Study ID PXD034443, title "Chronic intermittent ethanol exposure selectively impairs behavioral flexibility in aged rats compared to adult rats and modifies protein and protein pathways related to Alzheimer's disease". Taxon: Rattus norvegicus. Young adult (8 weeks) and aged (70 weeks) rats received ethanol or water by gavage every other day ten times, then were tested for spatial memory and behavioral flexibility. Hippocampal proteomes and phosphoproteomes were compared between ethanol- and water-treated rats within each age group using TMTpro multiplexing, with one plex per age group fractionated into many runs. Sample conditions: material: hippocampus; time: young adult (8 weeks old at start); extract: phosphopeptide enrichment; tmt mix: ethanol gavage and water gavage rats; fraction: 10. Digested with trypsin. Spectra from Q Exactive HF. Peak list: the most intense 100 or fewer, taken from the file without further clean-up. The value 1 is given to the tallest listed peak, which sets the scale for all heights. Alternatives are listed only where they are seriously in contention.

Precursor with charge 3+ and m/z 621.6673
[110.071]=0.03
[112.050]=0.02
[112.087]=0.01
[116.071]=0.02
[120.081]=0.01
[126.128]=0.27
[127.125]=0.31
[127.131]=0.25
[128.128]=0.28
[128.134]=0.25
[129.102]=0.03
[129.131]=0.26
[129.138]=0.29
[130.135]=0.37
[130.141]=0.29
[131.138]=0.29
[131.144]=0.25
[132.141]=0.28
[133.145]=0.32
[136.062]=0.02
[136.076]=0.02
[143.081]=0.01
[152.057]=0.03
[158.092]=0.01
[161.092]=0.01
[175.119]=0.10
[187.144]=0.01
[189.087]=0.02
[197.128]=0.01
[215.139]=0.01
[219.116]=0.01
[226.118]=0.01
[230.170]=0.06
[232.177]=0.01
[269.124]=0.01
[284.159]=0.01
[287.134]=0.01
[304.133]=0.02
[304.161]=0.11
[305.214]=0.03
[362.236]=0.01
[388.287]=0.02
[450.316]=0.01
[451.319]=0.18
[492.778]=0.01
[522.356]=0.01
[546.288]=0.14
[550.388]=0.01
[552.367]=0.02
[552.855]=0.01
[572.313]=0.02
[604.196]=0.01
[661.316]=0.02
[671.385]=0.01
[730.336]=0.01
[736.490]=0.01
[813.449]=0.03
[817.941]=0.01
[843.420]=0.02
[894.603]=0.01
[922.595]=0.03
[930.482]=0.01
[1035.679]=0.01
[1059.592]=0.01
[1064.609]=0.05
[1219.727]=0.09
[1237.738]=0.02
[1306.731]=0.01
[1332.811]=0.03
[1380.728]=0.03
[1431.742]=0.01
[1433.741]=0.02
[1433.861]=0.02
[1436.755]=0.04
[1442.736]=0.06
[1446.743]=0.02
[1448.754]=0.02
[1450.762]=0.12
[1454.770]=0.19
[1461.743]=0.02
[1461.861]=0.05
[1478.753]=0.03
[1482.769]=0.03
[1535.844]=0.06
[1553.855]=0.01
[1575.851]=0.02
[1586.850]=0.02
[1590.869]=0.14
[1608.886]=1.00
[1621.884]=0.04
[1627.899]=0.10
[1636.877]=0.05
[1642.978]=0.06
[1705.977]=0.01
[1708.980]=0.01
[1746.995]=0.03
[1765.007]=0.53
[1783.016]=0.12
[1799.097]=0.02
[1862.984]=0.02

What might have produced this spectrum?
(tmtpro)-GQK(tmtpro)LS(ph)DLEER, very high

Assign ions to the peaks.
mz,ion
130.135,reporter ion
133.145,reporter ion
127.125,reporter ion
130.141,reporter ion
131.138,reporter ion
129.138,reporter ion
132.141,reporter ion
128.128,reporter ion
126.128,reporter ion
129.131,reporter ion
128.134,reporter ion
127.131,reporter ion
131.144,reporter ion
546.288,y4
304.161,y2
175.119,y1
1219.727,b6-98
1461.861,b8-98
1332.811,b7-98
305.214,cleaved tag
922.595,b3
661.316,y5
843.420,y7-98
1862.984,precursor
158.092,y1-17
730.336,y6-98
1035.679,b4
112.087,imm R-17
894.603,a3
362.236,b1
287.134,y2-17
552.855,b5-98(2+)

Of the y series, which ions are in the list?
y1, y2, y4 and y5.

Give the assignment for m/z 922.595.
The peak at m/z 922.595 is assigned to b3, which represents the first 3 residues (GQK), charge 1+.